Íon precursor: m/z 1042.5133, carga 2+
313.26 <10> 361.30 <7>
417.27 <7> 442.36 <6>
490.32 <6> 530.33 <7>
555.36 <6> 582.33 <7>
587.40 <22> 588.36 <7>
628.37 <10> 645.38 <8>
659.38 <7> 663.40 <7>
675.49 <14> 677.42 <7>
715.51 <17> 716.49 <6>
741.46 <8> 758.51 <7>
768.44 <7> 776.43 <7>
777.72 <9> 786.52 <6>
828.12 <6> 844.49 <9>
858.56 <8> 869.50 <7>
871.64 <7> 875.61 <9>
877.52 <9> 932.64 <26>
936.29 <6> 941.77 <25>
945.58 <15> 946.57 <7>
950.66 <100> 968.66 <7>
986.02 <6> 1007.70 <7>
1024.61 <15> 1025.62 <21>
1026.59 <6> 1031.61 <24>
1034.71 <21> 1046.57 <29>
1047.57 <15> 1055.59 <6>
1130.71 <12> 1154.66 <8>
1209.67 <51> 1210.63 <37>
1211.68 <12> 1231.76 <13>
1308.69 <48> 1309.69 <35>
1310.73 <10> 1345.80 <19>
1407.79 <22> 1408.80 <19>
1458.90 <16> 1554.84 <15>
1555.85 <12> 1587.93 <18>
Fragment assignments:
- y3, 361.30
- y4, 490.32
- b5, 530.33
- y5, 587.40
- y5+i, 588.36
- b6-H2O, 659.38
- b6, 677.42
- y6, 715.51
- y6+i, 716.49
- b7-H2O, 758.51
- b7, 776.43
- y7, 844.49
- b8, 875.61
- y8, 945.58
- y8+i, 946.57
- y17^2, 986.02
- y9, 1046.57
- y9+i, 1047.57
- y10, 1209.67
- y10+i, 1210.63
- y11, 1308.69
- y11+i, 1309.69
- y12, 1407.79
- y12+i, 1408.80
- y13, 1554.84
- y13+i, 1555.85
Likeliest peptide: ITEGEFVVYTTEKPEGER
Reliability: 0.99
Not ruled out: -
Molecular formula: C92H142N22O33
Calculated mass: 2083.0110 Da
Backbone bonds with an ion: 12 of 17
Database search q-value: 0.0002
Residues the ladder does not order: T2-E5, G16-R18

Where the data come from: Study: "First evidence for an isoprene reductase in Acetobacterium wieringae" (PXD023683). Sample conditions: organism: enrichment culture (Acetobacterium wieringae and Comamonas sp.); material: cells; medium: H2/bicarbonate minimal medium; treatment: no isoprene; time: 10 days. enzyme=trypsin. The instrument in this experiment was Orbitrap Fusion Lumos; ions were fragmented by HCD. Fragments were measured at unit resolution, so match them within 0.5 m/z.